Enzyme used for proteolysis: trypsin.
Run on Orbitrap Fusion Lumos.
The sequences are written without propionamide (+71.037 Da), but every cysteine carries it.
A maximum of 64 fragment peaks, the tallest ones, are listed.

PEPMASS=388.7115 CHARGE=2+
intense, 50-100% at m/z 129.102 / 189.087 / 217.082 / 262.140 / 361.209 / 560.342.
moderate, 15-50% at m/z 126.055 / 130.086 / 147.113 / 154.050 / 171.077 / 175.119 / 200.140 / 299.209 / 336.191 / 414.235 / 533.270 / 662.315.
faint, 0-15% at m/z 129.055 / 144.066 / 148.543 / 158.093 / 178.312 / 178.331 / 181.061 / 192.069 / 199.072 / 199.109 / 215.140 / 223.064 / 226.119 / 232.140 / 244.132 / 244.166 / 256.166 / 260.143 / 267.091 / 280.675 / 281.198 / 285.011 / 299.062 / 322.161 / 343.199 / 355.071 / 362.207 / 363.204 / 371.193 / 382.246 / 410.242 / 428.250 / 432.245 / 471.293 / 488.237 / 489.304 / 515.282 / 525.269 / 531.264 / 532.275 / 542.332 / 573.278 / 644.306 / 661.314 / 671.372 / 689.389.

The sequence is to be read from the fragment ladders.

The uncharged mass of the precursor at m/z 388.7115 (2+) is 775.408 Da.

In the y series, reading runs from the C-terminus and begins at water plus a proton (19.018):
y1 147.113: +128.095 = K
y2 262.140: +115.027 = D
y3 361.209: +99.069 = V
y4 489.304: +128.095 = K
y5 560.342: +71.038 = A
y6 689.389: +129.047 = E
Interval from the last y ion to the full peptide (MH+): 87.03 = S

From a start of one proton (1.007), the b ions read from the N-terminal end:
b2 217.082: +216.075 = tentatively D + T, or E + S, order unknown
b? 515.282: +298.200 = residues not identified by this step
The gap from the last b ion to the whole peptide (MH+, less water) is 243.12, which corresponds to tentatively D + K, or R + S, order unknown

For the matched peptide, SEAKVDK, the calculated mass is 775.408 Da.

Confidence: 99%
Fragment matches:
129.102 y1-H2O
130.086 y1-NH3
147.113 y1
189.087 a2
199.072 b2-H2O
200.140 int AK
217.082 b2
244.132 y2-H2O
262.140 y2
280.675 y5^2
299.209 int AKV
336.191 y6-H2O^2
343.199 y3-H2O
361.209 y3
414.235 int AKVD
428.250 int EAKV
471.293 y4-H2O
489.304 y4
515.282 b5
542.332 y5-H2O
560.342 y5
671.372 y6-H2O
689.389 y6